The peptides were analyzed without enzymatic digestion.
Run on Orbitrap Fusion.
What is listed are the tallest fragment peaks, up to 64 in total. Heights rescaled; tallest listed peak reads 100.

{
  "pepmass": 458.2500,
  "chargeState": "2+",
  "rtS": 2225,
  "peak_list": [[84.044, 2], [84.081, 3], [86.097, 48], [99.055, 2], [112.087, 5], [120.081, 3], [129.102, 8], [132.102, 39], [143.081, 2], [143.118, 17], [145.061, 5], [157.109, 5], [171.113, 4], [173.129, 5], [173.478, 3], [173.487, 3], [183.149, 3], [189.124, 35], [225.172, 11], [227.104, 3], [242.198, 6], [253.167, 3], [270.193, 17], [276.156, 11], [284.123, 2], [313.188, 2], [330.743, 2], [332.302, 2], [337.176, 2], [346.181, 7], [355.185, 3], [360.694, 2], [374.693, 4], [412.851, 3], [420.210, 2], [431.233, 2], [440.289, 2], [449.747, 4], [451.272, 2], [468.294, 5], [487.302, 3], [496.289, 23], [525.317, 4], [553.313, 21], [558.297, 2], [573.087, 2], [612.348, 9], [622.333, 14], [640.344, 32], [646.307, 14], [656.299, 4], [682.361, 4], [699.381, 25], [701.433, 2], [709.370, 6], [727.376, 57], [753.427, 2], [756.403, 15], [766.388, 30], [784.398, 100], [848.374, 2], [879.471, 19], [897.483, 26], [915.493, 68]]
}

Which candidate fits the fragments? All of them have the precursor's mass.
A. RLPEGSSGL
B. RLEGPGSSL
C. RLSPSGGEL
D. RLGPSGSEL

Answer: A (RLPEGSSGL). Counting the matched b and y ions gives 11 for A, 5 for B, 4 for C and 4 for D.

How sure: 0.99
Peak annotations: [(132.102, "y1+"), (189.124, "y2+"), (276.156, "y3+"), (420.210, "y5+"), (646.307, "y7+"), (270.193, "b2+"), (496.289, "b4+"), (553.313, "b5+"), (640.344, "b6+"), (727.376, "b7+"), (784.398, "b8+"), (171.113, "y2-H2O+"), (253.167, "b2-NH3+"), (622.333, "b6-H2O+"), (709.370, "b7-H2O+"), (355.185, "b7-H2O++"), (766.388, "b8-H2O+"), (242.198, "a2+"), (468.294, "a4+"), (525.317, "a5+"), (612.348, "a6+"), (699.381, "a7+"), (756.403, "a8+"), (915.493, "parent+"), (145.061, "internal GS"), (227.104, "internal PE"), (284.123, "internal PEG"), (84.044, "imm. E-H2O"), (86.097, "imm. L/I"), (112.087, "imm. R-NH3")]